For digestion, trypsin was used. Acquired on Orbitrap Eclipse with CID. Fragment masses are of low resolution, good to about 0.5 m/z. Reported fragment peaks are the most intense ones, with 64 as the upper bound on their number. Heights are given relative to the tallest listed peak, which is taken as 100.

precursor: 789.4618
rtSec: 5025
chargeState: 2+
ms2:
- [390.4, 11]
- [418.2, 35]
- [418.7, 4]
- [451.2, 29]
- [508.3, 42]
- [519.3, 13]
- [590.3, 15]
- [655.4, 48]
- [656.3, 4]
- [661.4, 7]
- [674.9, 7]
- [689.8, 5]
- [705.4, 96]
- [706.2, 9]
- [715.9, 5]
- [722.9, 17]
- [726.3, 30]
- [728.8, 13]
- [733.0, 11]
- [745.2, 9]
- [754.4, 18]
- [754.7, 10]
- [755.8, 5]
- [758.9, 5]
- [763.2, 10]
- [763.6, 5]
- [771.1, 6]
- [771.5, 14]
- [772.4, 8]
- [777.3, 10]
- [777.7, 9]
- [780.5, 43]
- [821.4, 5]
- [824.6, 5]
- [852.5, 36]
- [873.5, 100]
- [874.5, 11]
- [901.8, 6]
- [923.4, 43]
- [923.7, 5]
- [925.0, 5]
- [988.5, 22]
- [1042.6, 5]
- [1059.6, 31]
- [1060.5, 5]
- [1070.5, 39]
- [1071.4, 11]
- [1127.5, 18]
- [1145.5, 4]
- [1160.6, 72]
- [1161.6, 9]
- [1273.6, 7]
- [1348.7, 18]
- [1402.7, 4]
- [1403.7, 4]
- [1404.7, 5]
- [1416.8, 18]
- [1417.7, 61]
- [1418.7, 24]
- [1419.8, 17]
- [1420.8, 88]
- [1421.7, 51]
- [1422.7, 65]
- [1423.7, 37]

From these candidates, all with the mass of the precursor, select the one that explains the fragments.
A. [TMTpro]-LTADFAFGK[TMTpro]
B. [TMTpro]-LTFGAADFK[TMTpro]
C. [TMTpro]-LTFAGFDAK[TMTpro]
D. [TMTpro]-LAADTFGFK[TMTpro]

Which one? A, [TMTpro]-LTADFAFGK[TMTpro].

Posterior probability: 99%
Assigned peaks:
y1	451.2
y2	508.3
y3	655.4
y4	726.3
y5	873.5
y6	988.5
y7	1059.6
y8	1160.6
b1	418.2
b2	519.3
b3	590.3
b4	705.4
b5	852.5
b6	923.4
b7	1070.5
b8	1127.5
a1	390.4
parent-H2O++	780.5
y3 isotope	656.3
y5 isotope	874.5
y7 isotope	1060.5
b7 isotope	1071.4
y8 isotope	1161.6